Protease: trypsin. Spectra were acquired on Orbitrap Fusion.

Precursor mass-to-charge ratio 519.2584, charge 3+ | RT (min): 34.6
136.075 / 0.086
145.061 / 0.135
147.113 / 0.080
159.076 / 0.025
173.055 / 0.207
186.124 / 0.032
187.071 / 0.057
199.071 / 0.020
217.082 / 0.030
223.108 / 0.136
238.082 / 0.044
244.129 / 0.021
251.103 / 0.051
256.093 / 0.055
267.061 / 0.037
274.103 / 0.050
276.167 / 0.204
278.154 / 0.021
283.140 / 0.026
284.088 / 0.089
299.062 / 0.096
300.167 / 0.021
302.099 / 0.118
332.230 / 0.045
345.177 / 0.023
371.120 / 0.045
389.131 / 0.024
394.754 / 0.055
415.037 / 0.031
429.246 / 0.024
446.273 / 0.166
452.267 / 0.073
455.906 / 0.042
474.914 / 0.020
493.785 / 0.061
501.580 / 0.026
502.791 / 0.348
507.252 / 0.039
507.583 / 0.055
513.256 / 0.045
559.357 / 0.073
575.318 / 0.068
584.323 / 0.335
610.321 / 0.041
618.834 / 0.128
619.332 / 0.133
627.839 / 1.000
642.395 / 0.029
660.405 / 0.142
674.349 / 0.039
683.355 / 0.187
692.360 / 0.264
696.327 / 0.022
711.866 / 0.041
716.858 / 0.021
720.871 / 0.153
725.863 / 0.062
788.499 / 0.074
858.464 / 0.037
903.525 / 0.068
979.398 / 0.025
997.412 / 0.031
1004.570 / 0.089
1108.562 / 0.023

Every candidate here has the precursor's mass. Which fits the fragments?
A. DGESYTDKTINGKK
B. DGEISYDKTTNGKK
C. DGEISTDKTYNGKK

A, sequence DGESYTDKTINGKK.

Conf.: high, 99%
Fragment assignments:
136.08  imm. Y
145.06  a2
147.11  y1
159.08  int. GE-CO
173.06  b2
186.12  int. GK
187.07  int. GE
199.07  int. ES-H2O
217.08  int. ES
223.11  int. SY-CO
244.13  int. DK
251.10  int. SY
274.10  a3
284.09  b3-H2O
300.17  int. NGK
302.10  b3
332.23  y3
345.18  int. TDK
371.12  b4-H2O
389.13  b4
394.75  y7++
429.25  y4-NH3
446.27  y4
452.27  y8++
493.79  y9-H2O++
502.79  y9++
513.26  parent-H2O+++
559.36  y5
575.32  y10-H2O++
584.32  y10++
618.83  y11-H2O++
619.33  y11-H2O++ iso1
627.84  y11++
642.40  y6-H2O
660.41  y6
683.36  y12-H2O++
692.36  y12++
696.33  b13-H2O++
711.87  y13-H2O++
720.87  y13++
788.50  y7
903.53  y8
979.40  b9-H2O
997.41  b9
1004.57  y9